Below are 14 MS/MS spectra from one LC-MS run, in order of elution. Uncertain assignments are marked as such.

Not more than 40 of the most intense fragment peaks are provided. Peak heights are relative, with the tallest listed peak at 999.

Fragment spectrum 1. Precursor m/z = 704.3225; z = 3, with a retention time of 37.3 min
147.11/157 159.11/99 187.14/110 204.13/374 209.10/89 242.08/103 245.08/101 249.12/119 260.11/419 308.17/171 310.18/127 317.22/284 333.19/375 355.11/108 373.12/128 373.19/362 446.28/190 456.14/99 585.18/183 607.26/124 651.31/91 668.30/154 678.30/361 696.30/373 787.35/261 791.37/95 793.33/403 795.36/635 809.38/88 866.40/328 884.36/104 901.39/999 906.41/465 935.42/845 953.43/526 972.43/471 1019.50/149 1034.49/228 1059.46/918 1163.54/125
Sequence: GSDEVAHVASVSANN(-17.03)DEEIGK [55%] / GSDEVAHVASVSAN(-17.03)NDEEIGK [15%] / other [30%]
Positional isomers that this scan does not fully resolve.
Measured neutral mass: 2109.946 Da
Fragment matches for the leading candidate: 901.39 -> y(8); 1059.46 -> y(10); 935.42 -> b(10)-H2O; 795.36 -> b(8); 953.43 -> b(10); 972.43 -> y(9); 204.13 -> y(2); 696.30 -> b(7); 866.40 -> b(9); 317.22 -> y(3); 787.35 -> y(7); 1034.49 -> b(11)-H2O; 308.17 -> int. VAH; 147.11 -> y(1); 668.30 -> a(7); 884.36 -> y(8)-NH3; 242.08 -> b(3)-H2O; 245.08 -> int. DE; 159.11 -> y(3)^2; 456.14 -> int. NN(-17.03)DE; 209.10 -> int. AH

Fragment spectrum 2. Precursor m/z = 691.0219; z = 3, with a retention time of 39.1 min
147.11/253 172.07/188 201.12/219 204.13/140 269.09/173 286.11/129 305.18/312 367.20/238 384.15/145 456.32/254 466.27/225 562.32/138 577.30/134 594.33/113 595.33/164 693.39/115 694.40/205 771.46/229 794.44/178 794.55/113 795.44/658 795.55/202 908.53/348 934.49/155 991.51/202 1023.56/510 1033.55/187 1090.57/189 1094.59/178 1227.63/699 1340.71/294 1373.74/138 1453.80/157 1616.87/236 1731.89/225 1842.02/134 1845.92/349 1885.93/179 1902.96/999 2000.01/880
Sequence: APGNDYLLH(+57.02)VDKETGVTGK [45%] / APGNDYLLHVDK(+57.02)ETGVTGK [25%] / other [30%]
Positional isomers that this scan does not fully resolve.
Measured neutral mass: 2070.044 Da
Fragment matches for the leading candidate: 1902.96 -> y(17); 2000.01 -> y(18); 1227.63 -> y(11); 1845.92 -> y(16); 305.18 -> y(3); 1340.71 -> y(12); 147.11 -> y(1); 1616.87 -> y(14); 1731.89 -> y(15); 201.12 -> int. VT; 991.51 -> y(18)-H2O^2; 172.07 -> int. GN; 1033.55 -> y(10); 1885.93 -> y(17)-NH3; 1453.80 -> y(13); 934.49 -> y(9); 384.15 -> int. PGND; 204.13 -> y(2); 562.32 -> y(6)

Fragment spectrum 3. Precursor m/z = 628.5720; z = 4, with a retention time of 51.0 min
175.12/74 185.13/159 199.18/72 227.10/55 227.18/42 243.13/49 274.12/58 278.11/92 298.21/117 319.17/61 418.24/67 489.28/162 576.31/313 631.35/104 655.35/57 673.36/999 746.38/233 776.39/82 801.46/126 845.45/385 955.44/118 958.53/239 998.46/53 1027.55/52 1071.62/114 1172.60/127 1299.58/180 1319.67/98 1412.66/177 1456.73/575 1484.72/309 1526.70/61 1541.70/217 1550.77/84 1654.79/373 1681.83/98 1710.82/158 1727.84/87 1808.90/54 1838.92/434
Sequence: AILELPQSPNVFHPEKPSAVGSR and a calcium ion in place of two protons (+37.947 Da), position not fixed by the fragments [40%] / other [60%]
Measured neutral mass: 2510.259 Da
Fragment matches: 673.36 -> y(7); 1456.73 -> a(13); 1838.92 -> b(16); 576.31 -> y(6); 1484.72 -> b(13); 489.28 -> y(5); 185.13 -> b(2); 1710.82 -> b(15); 801.46 -> y(8); 298.21 -> b(3); 776.39 -> y(21)^3; 175.12 -> y(1); 199.18 -> int. IL-CO; 418.24 -> y(4); 319.17 -> y(3); 655.35 -> y(7)-H2O; 227.10 -> int. PE; 1027.55 -> y(10); 227.18 -> int. IL

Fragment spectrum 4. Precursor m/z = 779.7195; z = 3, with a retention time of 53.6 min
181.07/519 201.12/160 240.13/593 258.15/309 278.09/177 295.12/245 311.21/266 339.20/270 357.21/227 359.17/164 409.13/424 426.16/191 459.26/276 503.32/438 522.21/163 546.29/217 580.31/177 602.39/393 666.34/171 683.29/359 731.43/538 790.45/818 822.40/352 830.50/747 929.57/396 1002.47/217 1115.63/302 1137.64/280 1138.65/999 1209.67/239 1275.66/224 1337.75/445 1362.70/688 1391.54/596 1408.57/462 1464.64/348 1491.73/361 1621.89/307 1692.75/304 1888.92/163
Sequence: (+43.01)-HNMILGHESC(+57.02)GEVVEVGSLVK [75%] / other [25%]
Measured neutral mass: 2336.137 Da
Fragment matches: 830.50 -> y(8); 1362.70 -> y(13); 1391.54 -> b(12)-NH3; 240.13 -> int. GSL-H2O; 731.43 -> y(7); 181.07 -> b(1); 1408.57 -> b(12); 503.32 -> y(5); 409.13 -> b(3)-NH3; 929.57 -> y(9); 602.39 -> y(6); 1491.73 -> y(14); 258.15 -> int. GSL; 1115.63 -> y(11); 295.12 -> b(2); 357.21 -> y(7)-H2O^2; 1275.66 -> y(12); 426.16 -> b(3); 278.09 -> b(2)-NH3; 359.17 -> int. NMI; 522.21 -> b(4)-NH3; 201.12 -> int. SL

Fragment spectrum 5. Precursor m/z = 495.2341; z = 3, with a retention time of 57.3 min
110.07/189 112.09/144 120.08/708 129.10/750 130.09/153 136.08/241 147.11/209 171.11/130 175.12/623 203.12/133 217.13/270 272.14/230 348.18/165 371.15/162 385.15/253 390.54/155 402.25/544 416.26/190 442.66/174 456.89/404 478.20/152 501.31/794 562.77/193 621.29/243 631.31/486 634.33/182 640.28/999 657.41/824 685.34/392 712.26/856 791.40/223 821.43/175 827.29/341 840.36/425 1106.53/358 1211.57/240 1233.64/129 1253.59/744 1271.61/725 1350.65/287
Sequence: DPFASVGDGVVLNR + a calcium ion in place of two protons (+37.947 Da) (site open) [40%] / other [60%]
Measured neutral mass: 1482.680 Da
Fragment matches: 657.41 -> y(6); 501.31 -> y(4); 1253.59 -> y(12)-H2O; 1271.61 -> y(12); 120.08 -> imm. F; 175.12 -> y(1); 402.25 -> y(3); 456.89 -> y(13)^3; 1106.53 -> y(11)-H2O; 827.29 -> b(8); 1350.65 -> y(13)-H2O; 272.14 -> y(2)-NH3; 562.77 -> y(11)^2; 112.09 -> imm. R-NH3

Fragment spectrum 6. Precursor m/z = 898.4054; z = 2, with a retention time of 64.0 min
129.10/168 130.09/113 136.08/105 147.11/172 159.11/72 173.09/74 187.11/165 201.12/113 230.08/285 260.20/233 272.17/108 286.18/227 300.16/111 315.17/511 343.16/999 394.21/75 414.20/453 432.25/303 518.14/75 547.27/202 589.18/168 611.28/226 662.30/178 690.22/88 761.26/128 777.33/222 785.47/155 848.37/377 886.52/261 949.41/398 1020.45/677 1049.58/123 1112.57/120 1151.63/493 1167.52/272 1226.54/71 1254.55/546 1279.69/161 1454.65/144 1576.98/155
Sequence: (+43.01)-ADIAQSFATADDDGDIK [85%] / other [15%]
PTMs: carbamylation on the N-terminus
Precursor error: +3.0 ppm
Share of listed intensity explained: 68%
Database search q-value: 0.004
Measured neutral mass: 1794.796 Da
Fragment matches: 343.16 -> b(3); 1020.45 -> y(10); 1254.55 -> y(12); 315.17 -> a(3); 414.20 -> b(4); 949.41 -> y(9); 848.37 -> y(8); 432.25 -> y(4); 230.08 -> b(2); 1167.52 -> y(11); 260.20 -> y(2); 611.28 -> b(6)-H2O; 777.33 -> y(7); 547.27 -> y(5); 662.30 -> y(6); 147.11 -> y(1); 129.10 -> y(1)-H2O; 130.09 -> y(1)-NH3; 300.16 -> int. DIA; 173.09 -> int. AT

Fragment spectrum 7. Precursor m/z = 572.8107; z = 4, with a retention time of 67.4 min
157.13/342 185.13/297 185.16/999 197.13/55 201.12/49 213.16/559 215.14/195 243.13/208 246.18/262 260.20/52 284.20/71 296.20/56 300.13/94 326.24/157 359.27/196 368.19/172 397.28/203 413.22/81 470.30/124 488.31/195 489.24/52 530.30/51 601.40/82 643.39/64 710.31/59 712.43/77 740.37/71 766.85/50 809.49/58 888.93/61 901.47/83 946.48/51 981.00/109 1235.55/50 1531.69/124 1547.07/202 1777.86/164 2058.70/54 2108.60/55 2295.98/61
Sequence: IVIALGGNALGNSPEEQLELVK with an aluminium ion in place of three protons (+23.958 Da) (unlocalised) [40%] / other [60%]
Measured neutral mass: 2287.214 Da
Fragment matches: 185.16 -> a(2); 213.16 -> b(2); 157.13 -> int. IA-CO; 185.13 -> int. IA; 246.18 -> y(2); 243.13 -> int. LE; 397.28 -> b(4); 359.27 -> y(3); 488.31 -> y(4); 215.14 -> int. LE-CO; 326.24 -> b(3); 470.30 -> y(4)-H2O; 300.13 -> int. GGNA; 601.40 -> y(5); 712.43 -> y(6)-NH3; 284.20 -> int. VIA; 740.37 -> y(13)^2; 809.49 -> b(9); 946.48 -> y(18)^2

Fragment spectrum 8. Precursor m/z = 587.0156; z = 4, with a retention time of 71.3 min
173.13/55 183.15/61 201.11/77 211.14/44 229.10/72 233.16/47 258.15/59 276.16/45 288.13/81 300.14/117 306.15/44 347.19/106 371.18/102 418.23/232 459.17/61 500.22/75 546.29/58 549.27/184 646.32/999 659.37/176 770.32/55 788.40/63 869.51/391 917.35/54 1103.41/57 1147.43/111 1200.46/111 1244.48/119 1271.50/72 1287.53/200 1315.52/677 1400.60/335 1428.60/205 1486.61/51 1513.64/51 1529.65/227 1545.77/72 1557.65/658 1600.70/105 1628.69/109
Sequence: ASFIDMVDETPAIEAAPMAAEK with a calcium ion in place of two protons (+37.947 Da); the site is not settled [90%]
Measured neutral mass: 2344.033 Da
Fragment matches: 646.32 -> y(6); 1315.52 -> b(12); 1557.65 -> b(14); 1400.60 -> a(13); 418.23 -> y(4); 1529.65 -> a(14); 1428.60 -> b(13); 1287.53 -> a(12); 549.27 -> y(5); 1244.48 -> b(11); 300.14 -> int. APM; 1147.43 -> b(10); 1628.69 -> b(15); 347.19 -> y(3); 1600.70 -> a(15); 371.18 -> int. AAPM; 288.13 -> b(3)-H2O; 201.11 -> y(4)-NH3^2; 500.22 -> int. PMAAE; 229.10 -> int. PM; 788.40 -> y(8); 258.15 -> y(2)-H2O; 917.35 -> b(8); 276.16 -> y(2); 306.15 -> b(3)

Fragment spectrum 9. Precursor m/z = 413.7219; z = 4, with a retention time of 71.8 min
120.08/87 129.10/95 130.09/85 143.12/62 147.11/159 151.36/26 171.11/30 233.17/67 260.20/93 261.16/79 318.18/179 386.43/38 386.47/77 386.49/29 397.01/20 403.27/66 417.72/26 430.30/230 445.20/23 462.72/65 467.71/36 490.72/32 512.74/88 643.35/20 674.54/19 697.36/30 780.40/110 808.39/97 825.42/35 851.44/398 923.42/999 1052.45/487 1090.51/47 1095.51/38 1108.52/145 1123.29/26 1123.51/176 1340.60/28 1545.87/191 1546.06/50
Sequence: IFGILPEDEAVGLIK with a calcium ion in place of two protons (+37.947 Da); the site is not settled [90%]
Measured neutral mass: 1650.858 Da
Fragment matches: 923.42 -> b(8); 430.30 -> y(4); 318.18 -> b(3); 1123.51 -> b(10); 147.11 -> y(1); 1108.52 -> y(10); 780.40 -> a(7); 808.39 -> b(7); 129.10 -> y(1)-H2O; 260.20 -> y(2); 120.08 -> imm. F; 130.09 -> y(1)-NH3; 261.16 -> b(2); 233.17 -> a(2); 143.12 -> int. GI-CO; 1090.51 -> y(10)-H2O; 1095.51 -> a(10); 171.11 -> int. GI

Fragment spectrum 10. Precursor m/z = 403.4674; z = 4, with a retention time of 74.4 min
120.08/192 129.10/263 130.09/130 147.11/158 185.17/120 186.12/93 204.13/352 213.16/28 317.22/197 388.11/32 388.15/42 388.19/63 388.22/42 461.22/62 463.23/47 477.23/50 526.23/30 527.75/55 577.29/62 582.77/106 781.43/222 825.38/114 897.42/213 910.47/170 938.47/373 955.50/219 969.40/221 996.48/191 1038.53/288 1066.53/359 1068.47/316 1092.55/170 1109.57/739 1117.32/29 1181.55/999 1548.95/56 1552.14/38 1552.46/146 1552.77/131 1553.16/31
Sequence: LVFQALVEQDLLGK plus a calcium ion in place of two protons (+37.947 Da), site not determined [90%]
Measured neutral mass: 1609.840 Da
Fragment matches: 1181.55 -> b(10); 938.47 -> b(8); 1066.53 -> b(9); 204.13 -> y(2); 1038.53 -> a(9); 129.10 -> y(1)-H2O; 317.22 -> y(3); 120.08 -> imm. F; 910.47 -> a(8); 147.11 -> y(1); 130.09 -> y(1)-NH3; 185.17 -> a(2); 186.12 -> y(2)-H2O; 461.22 -> y(8)-H2O^2; 213.16 -> b(2)

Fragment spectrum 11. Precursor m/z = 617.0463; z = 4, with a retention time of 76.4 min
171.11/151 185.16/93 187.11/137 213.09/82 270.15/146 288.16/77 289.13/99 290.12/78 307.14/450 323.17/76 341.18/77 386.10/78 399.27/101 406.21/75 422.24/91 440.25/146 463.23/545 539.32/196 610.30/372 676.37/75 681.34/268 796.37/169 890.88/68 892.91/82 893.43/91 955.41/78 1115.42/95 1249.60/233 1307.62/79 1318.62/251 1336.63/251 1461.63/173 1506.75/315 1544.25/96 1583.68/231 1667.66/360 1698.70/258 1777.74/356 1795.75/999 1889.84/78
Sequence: GLTSVVIPDTVESIGYDAFGVC(+57.02)K with a calcium ion in place of two protons (+37.947 Da) (unlocalised) [90%]
Measured neutral mass: 2464.156 Da
Fragment matches: 1795.75 -> y(16); 463.23 -> y(4); 307.14 -> y(2); 610.30 -> y(5); 1777.74 -> y(16)-H2O; 1506.75 -> b(15); 681.34 -> y(6); 1698.70 -> y(15); 1336.63 -> b(13); 1318.62 -> b(13)-H2O; 1249.60 -> b(12); 1583.68 -> y(14); 539.32 -> b(6)-H2O; 796.37 -> y(7); 171.11 -> b(2); 270.15 -> int. TSV-H2O; 440.25 -> b(5)-H2O; 187.11 -> int. SV; 289.13 -> y(2)-H2O; 213.09 -> int. PD; 290.12 -> y(2)-NH3; 288.16 -> int. TSV; 341.18 -> b(4)-H2O; 406.21 -> y(3)

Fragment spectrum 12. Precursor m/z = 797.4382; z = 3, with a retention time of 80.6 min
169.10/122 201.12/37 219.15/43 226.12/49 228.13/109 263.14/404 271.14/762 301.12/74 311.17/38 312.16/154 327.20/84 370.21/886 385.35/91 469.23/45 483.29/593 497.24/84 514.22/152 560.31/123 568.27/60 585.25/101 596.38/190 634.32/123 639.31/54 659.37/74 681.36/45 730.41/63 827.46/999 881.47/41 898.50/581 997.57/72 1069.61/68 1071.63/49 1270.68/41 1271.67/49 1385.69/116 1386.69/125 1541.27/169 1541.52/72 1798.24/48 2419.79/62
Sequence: (+43.01)-VQVLIVNPVDSDAVAPAVNDAIK [90%]
PTMs: carbamylation on the N-terminus
Precursor error: +3.1 ppm
Share of listed intensity explained: 81%
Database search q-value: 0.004
Measured neutral mass: 2389.293 Da
Fragment matches: 827.46 -> y(8); 370.21 -> b(3); 271.14 -> b(2); 483.29 -> b(4); 898.50 -> y(9); 596.38 -> b(5); 312.16 -> int. PVD; 514.22 -> int. PVDSD; 1386.69 -> y(14) 13C; 560.31 -> y(5); 169.10 -> int. AP; 1385.69 -> y(14); 228.13 -> int. QV; 585.25 -> int. PVDSDA; 497.24 -> int. PAVND; 327.20 -> int. IVN; 301.12 -> int. NDA; 659.37 -> y(6); 997.57 -> y(10); 730.41 -> y(7); 568.27 -> int. PAVNDA; 1271.67 -> y(13) 13C; 1270.68 -> y(13); 881.47 -> y(9)-NH3; 311.17 -> int. VNP

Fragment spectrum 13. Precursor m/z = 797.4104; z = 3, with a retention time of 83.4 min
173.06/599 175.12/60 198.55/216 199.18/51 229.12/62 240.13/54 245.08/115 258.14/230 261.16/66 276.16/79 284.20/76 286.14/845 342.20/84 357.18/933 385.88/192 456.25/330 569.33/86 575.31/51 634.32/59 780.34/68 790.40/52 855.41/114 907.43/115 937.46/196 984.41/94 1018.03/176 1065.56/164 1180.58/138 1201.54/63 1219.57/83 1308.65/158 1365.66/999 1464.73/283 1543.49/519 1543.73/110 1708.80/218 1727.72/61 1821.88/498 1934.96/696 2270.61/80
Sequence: (+43.01)-EIAVLLDEVGGADKFNTGEIEK [90%]
PTMs: carbamylation on the N-terminus
Precursor error: +3.4 ppm
Share of listed intensity explained: 76%
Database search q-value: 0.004
Measured neutral mass: 2389.209 Da
Fragment matches: 1365.66 -> y(13); 357.18 -> b(3); 286.14 -> b(2); 1934.96 -> y(18); 173.06 -> b(1); 1821.88 -> y(17); 456.25 -> b(4); 1464.73 -> y(14); 258.14 -> a(2); 1708.80 -> y(16); 937.46 -> y(8); 1065.56 -> y(9); 1308.65 -> y(12); 1180.58 -> y(10); 245.08 -> int. DE; 569.33 -> b(5); 342.20 -> int. LLD; 276.16 -> y(2); 284.20 -> int. IAV; 229.12 -> int. LD; 790.40 -> y(7); 575.31 -> y(5)

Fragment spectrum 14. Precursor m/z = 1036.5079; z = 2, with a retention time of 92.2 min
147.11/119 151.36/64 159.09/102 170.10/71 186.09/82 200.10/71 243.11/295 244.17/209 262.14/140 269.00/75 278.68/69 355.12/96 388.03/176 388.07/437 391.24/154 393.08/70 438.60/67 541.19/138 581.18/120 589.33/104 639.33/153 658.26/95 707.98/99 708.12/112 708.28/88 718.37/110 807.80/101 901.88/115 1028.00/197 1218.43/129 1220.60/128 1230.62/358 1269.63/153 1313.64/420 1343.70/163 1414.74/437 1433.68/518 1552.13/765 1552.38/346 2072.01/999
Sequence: EGDAADVAILELVDYTLDK + a sodium ion in place of a proton (+21.982 Da) (site open) [40%] / other [60%]
Measured neutral mass: 2071.001 Da
Fragment matches: 2072.01 -> prec; 1433.68 -> b(14); 1414.74 -> y(12); 1230.62 -> y(10); 1343.70 -> y(11); 639.33 -> y(5); 262.14 -> y(2); 541.19 -> b(6)-H2O; 147.11 -> y(1); 355.12 -> b(4)-H2O; 658.26 -> b(7)

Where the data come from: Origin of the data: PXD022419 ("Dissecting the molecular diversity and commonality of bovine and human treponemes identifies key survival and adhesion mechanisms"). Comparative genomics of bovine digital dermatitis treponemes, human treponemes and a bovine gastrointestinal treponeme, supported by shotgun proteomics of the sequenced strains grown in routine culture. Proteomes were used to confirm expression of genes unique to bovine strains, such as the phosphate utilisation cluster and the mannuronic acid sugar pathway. Experimental condition: organism: Treponema phagedenis; material: cell pellet. The digesting enzyme was trypsin. Source instrument: Q Exactive.